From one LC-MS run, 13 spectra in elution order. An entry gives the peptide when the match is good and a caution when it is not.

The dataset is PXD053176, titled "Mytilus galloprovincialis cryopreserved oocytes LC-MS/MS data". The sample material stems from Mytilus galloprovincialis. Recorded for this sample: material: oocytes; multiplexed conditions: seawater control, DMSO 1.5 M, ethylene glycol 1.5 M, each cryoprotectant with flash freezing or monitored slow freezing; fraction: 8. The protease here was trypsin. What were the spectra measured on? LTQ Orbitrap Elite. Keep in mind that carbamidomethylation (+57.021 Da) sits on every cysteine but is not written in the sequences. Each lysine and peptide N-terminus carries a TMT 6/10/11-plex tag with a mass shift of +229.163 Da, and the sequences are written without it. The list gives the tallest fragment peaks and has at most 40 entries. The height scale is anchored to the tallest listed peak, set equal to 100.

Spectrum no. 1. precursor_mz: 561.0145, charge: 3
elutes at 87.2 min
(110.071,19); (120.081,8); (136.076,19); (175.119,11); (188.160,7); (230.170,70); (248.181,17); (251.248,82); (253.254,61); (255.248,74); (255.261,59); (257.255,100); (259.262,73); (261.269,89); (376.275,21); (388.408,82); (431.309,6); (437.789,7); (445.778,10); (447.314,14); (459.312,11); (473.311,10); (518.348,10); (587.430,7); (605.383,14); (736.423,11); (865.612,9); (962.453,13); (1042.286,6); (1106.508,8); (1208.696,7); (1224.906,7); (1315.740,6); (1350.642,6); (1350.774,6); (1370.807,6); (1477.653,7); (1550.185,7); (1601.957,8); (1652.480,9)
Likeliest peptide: KLSSAMSAAK (probable, 90%)
Peak labels: intact tag (230.170) | y1 (376.275) | b4²⁺ (437.789) | y2 (447.314) | b5²⁺ (473.311) | y3 (518.348) | b1 (587.430) | y4 (605.383) | y5 (736.423)

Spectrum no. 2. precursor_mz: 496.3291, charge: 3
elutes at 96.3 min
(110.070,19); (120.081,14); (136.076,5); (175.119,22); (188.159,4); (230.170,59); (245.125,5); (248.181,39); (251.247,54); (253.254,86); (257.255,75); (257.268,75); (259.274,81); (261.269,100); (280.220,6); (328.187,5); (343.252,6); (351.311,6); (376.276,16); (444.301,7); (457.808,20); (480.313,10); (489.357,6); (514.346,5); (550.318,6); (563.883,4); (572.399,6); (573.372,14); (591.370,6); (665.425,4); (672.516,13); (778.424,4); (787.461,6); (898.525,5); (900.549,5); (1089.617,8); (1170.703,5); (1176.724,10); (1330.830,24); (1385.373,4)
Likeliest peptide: KIVDLVVSR (probable, 90%)
Peak labels: y1 (175.119) | intact tag (230.170) | y2-NH3 (245.125) | b4²⁺ (457.808) | b5²⁺ (514.346) | b6²⁺ (563.883) | y5 (573.372) | a2 (672.516) | y7 (787.461) | y8 (900.549)

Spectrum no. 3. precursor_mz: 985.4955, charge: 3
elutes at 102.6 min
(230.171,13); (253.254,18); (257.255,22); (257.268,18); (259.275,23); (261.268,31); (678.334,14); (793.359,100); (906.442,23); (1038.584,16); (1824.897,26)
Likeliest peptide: TTMDDLPQPTGSWQEGYQAKSR (possible, 60%)
Peak labels: intact tag (230.171) | b4 (678.334) | b5 (793.359) | b6 (906.442) | y7 (1038.584)

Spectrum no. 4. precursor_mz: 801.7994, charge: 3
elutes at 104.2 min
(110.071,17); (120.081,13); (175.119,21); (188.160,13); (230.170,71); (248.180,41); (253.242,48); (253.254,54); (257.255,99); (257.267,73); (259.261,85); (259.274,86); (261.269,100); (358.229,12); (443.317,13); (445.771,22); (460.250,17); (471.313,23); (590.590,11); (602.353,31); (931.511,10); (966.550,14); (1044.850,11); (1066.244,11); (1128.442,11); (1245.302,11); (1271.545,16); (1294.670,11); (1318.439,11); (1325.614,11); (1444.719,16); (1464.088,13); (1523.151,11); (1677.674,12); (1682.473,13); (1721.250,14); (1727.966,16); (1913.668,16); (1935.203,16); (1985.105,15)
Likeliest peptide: AGLMIQQSGKIALSSPTSR (probable, 90%)
Peak labels: y1 (175.119) | intact tag (230.170) | b2 (358.229) | a3 (443.317) | y4 (460.250) | b3 (471.313) | b4 (602.353) | y9 (931.511)

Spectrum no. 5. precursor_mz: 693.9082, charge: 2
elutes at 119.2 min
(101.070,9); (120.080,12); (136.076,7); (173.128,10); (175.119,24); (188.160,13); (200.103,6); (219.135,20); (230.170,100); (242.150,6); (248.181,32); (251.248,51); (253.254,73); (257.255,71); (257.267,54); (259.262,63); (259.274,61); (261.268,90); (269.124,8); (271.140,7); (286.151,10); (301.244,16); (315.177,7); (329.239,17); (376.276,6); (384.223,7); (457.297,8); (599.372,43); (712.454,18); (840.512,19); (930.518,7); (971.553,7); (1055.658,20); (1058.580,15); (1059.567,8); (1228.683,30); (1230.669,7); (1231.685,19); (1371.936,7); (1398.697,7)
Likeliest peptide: VQAAIQMIQR (confident, 99%)
Peak labels: immonium Q (101.070) | y1 (175.119) | intact tag (230.170) | y2-NH3 (286.151) | a1 (301.244) | b1 (329.239) | b2 (457.297) | b4 (599.372) | b5 (712.454) | b6 (840.512) | y8 (930.518) | b7 (971.553) | y9 (1058.580)

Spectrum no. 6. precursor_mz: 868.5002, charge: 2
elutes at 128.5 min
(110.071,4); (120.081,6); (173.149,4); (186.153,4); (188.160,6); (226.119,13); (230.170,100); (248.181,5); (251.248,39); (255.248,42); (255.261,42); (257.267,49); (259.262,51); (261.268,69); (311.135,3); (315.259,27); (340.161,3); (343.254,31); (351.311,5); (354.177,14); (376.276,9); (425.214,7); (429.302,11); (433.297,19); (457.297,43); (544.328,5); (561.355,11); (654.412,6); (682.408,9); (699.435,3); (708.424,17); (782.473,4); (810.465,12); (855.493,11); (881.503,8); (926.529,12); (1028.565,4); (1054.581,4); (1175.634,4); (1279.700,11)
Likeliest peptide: LNPQQAFFQGK (confident, 99%)
Peak labels: immonium F (120.081) | intact tag (230.170) | a1 (315.259) | internal-NPQ (340.161) | b1 (343.254) | internal-PQQ (354.177) | y1 (376.276) | internal-PQQA (425.214) | a2 (429.302) | y2 (433.297) | b2 (457.297) | y3-NH3 (544.328) | y3 (561.355) | a4 (654.412) | b4 (682.408) | y4 (708.424) | a5 (782.473) | b5 (810.465) | y5 (855.493) | b6 (881.503) | y6 (926.529) | b7 (1028.565) | y7 (1054.581) | b8 (1175.634) | y9 (1279.700)

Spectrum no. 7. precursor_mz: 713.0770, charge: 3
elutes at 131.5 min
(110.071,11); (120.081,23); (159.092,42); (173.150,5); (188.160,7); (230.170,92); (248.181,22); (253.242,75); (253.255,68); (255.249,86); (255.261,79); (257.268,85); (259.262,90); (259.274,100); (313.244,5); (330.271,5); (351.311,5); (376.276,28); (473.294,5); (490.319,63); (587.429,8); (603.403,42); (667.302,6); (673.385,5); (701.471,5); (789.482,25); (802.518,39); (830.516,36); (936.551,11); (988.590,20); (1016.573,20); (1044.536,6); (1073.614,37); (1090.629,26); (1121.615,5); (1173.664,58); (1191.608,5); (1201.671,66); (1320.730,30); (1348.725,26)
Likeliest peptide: KNEWGQFWINK (confident, 99%)
Peak labels: immonium F (120.081) | immonium W (159.092) | intact tag (230.170) | y1 (376.276) | y2-NH3 (473.294) | y2 (490.319) | b1 (587.429) | y3 (603.403) | b2 (701.471) | y4 (789.482) | a3 (802.518) | b3 (830.516) | y5 (936.551) | b5 (1073.614) | b6 (1201.671)

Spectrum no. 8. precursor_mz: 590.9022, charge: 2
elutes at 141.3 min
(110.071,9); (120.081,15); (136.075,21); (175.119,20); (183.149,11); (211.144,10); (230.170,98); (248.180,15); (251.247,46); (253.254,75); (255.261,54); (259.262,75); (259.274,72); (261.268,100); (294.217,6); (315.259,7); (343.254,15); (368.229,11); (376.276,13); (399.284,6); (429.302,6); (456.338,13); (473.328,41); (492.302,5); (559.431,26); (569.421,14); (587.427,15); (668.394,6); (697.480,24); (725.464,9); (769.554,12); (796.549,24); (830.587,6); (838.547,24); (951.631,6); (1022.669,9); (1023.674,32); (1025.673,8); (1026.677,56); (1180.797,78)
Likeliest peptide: LILQVPLR (probable, 90%)
Peak labels: y1 (175.119) | intact tag (230.170) | a1 (315.259) | b1 (343.254) | y3-NH3 (368.229) | b2 (456.338) | b3 (569.421) | b4 (697.480) | y6 (725.464) | b5 (796.549) | y7 (838.547) | precursor (1180.797)

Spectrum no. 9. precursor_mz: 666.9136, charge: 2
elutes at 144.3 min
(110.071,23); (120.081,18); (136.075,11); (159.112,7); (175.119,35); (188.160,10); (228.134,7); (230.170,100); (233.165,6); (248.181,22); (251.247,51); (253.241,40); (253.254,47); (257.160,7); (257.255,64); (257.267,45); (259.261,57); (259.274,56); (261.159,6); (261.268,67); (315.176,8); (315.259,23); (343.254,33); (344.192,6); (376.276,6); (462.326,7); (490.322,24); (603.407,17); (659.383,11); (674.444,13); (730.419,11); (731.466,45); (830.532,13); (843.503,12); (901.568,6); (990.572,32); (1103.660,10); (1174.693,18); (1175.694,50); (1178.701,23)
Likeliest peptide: LFLAGVAASVR (confident, 99%)
Peak labels: immonium F (120.081) | y1 (175.119) | internal-AGV (228.134) | intact tag (230.170) | y2-NH3 (257.160) | a1 (315.259) | b1 (343.254) | y3-NH3 (344.192) | a2 (462.326) | b2 (490.322) | b3 (603.407) | y7 (659.383) | b4 (674.444) | y8 (730.419) | b5 (731.466) | b6 (830.532) | y9 (843.503) | b7 (901.568) | y10 (990.572)

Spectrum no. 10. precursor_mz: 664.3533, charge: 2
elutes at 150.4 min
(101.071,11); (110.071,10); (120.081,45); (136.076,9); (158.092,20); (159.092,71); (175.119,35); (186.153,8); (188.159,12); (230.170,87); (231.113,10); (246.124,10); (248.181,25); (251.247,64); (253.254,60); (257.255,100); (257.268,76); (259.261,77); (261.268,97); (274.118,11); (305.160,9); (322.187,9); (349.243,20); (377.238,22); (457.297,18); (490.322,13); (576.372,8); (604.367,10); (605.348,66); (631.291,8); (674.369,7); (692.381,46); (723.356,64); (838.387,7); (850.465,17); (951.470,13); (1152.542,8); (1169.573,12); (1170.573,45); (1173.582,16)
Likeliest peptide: FLDSWQFR (confident, 99%)
Peak labels: immonium Q (101.071) | immonium F (120.081) | y1-NH3 (158.092) | immonium W (159.092) | y1 (175.119) | intact tag (230.170) | y2-NH3 (305.160) | y2 (322.187) | a1 (349.243) | b1 (377.238) | b2 (490.322) | b3 (605.348) | b4-H2O (674.369) | b4 (692.381) | y5 (723.356) | y6 (838.387) | y7 (951.470)

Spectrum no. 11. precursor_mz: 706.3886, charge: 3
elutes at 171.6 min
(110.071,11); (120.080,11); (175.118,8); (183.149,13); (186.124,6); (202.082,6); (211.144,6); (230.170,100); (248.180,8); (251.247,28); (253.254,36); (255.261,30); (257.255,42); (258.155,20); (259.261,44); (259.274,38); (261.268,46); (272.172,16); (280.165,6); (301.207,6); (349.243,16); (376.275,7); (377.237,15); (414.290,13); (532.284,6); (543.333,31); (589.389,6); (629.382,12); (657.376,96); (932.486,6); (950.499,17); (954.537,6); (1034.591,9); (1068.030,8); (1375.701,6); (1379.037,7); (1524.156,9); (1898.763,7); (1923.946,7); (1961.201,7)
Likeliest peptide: ALENPLSNVGTLFGAAGTR (probable, 90%)
Peak labels: immonium F (120.080) | y1 (175.118) | intact tag (230.170) | y2-H2O (258.155) | b1 (301.207) | b2 (414.290) | y6 (532.284) | b3 (543.333) | a4 (629.382) | b4 (657.376) | y10-H2O (932.486) | y10 (950.499) | b7 (954.537)

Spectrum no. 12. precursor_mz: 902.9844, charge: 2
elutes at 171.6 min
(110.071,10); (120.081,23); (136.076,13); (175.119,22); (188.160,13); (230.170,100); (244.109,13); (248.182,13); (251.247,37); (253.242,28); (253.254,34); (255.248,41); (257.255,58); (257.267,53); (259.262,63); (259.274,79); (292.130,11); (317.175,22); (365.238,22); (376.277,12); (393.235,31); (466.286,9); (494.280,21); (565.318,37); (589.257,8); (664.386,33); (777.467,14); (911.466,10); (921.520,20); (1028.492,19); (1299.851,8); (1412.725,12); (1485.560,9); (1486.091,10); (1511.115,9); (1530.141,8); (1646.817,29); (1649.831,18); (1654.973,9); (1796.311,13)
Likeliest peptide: YTAVISGFVYGGWR (confident, 99%)
Peak labels: immonium F (120.081) | immonium Y (136.076) | y1 (175.119) | intact tag (230.170) | internal-SGF (292.130) | a1 (365.238) | b1 (393.235) | a2 (466.286) | b2 (494.280) | b3 (565.318) | b4 (664.386) | b5 (777.467) | b7 (921.520) | y9 (1028.492) | y13 (1412.725)

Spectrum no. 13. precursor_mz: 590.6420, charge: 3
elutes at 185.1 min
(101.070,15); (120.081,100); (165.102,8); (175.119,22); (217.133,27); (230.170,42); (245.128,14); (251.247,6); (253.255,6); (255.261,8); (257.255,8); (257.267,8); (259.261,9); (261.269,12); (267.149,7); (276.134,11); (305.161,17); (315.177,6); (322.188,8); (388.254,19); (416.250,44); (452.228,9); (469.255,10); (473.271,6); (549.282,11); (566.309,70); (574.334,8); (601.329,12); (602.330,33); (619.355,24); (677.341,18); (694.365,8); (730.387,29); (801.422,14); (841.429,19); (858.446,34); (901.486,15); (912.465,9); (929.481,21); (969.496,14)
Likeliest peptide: WWQAGAFQPFFR (confident, 99%)
Peak labels: immonium Q (101.070) | immonium F (120.081) | y1 (175.119) | internal-PF-CO (217.133) | intact tag (230.170) | internal-PF (245.128) | internal-FQ (276.134) | y2-NH3 (305.161) | y2 (322.188) | a1 (388.254) | b1 (416.250) | y3-NH3 (452.228) | y3 (469.255) | y4-NH3 (549.282) | y4 (566.309) | a2 (574.334) | b2 (602.330) | y5-NH3 (677.341) | y5 (694.365) | b3 (730.387) | b4 (801.422) | y6 (841.429) | b5 (858.446) | a6 (901.486) | y7 (912.465) | b6 (929.481) | y8 (969.496)